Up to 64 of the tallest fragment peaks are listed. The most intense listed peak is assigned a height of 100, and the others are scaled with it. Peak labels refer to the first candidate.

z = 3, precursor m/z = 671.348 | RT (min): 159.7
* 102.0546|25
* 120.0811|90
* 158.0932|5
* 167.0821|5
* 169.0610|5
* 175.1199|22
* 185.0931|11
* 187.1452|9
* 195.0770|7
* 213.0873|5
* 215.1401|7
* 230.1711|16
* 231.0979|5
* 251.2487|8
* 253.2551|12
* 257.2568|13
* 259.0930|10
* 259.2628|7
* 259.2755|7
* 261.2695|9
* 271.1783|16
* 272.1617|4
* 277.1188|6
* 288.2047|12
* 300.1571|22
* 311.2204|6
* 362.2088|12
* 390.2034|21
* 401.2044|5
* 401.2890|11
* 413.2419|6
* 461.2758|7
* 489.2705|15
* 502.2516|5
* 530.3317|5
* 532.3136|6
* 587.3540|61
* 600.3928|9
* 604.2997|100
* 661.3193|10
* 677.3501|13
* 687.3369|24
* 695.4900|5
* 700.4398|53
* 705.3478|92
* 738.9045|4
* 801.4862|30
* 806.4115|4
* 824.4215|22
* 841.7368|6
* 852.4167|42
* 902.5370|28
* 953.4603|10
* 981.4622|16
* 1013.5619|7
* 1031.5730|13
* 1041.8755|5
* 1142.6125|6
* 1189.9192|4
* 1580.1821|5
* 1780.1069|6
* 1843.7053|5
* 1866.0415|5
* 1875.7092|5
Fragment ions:
175.1199 → y1
288.2047 → y2
401.2890 → y3
530.3317 → y4
587.3540 → y5
700.4398 → y6
801.4862 → y7
902.5370 → y8
1031.5730 → y9
390.2034 → b1
489.2705 → b2
604.2997 → b3
705.3478 → b4
852.4167 → b5
981.4622 → b6
158.0932 → y1-NH3
271.1783 → y2-NH3
1013.5619 → y9-H2O
1142.6125 → y10-H2O
687.3369 → b4-H2O
362.2088 → a1
461.2758 → a2
677.3501 → a4
824.4215 → a5
953.4603 → a6
187.1452 → int. TL-CO
213.0873 → int. ET-H2O
215.1401 → int. TL
231.0979 → int. ET
259.0930 → int. EE
272.1617 → int. TLG
277.1188 → int. FE
300.1571 → int. LGE
401.2044 → int. TLGE
413.2419 → int. LGEI
102.0546 → imm. E
120.0811 → imm. F
230.1711 → whole tag
Peptide call: [+229.1629]-C[+57.0215]VDTFEETTLGEIIR
Estimated confidence: 0.99
Bonds covered: 14 of 14
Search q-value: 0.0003
Protein match: RNA helicase (MGAL_10B055358, A0A8B6C6W9)
Species: Mytilus galloprovincialis

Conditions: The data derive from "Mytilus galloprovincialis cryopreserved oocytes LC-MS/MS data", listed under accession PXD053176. The sample was obtained from Mytilus galloprovincialis. Sample details: material: oocytes; multiplexed conditions: seawater control, DMSO 1.5 M, ethylene glycol 1.5 M, each cryoprotectant with flash freezing or monitored slow freezing; fraction: 3. The digest was prepared with trypsin. The measurements were made on LTQ Orbitrap Elite.